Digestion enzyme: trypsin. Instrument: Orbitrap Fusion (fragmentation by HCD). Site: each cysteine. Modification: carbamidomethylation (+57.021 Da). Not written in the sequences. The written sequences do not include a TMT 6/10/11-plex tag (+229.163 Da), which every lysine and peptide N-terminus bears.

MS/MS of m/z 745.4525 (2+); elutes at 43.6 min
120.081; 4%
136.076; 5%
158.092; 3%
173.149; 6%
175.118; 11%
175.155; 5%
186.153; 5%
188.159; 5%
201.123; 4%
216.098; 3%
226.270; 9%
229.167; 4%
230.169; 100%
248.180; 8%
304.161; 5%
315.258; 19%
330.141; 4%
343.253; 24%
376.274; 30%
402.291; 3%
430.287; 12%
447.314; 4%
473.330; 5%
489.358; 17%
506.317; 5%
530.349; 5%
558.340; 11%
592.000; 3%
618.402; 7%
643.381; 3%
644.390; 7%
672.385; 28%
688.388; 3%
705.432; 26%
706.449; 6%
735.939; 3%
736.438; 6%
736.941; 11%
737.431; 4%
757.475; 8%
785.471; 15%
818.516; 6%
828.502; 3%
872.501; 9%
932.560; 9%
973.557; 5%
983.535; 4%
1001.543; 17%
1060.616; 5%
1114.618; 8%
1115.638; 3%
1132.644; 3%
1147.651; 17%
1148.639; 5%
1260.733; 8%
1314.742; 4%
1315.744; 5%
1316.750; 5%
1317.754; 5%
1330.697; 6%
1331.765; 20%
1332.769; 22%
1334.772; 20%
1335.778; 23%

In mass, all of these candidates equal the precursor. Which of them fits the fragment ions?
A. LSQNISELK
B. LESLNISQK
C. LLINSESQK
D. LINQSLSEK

A fits best.

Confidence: 99%
Labelled peaks: 376.274 = y1 | 489.358 = y2 | 618.402 = y3 | 705.432 = y4 | 818.516 = y5 | 932.560 = y6 | 1060.616 = y7 | 1147.651 = y8 | 343.253 = b1 | 430.287 = b2 | 558.340 = b3 | 672.385 = b4 | 785.471 = b5 | 872.501 = b6 | 1001.543 = b7 | 1114.618 = b8 | 983.535 = b7-H2O | 315.258 = a1 | 402.291 = a2 | 530.349 = a3 | 644.390 = a4 | 757.475 = a5 | 736.438 = parent-H2O++ | 736.941 = parent-NH3++ | 201.123 = internal IS | 216.098 = internal SQ | 330.141 = internal SQN | 230.169 = whole tag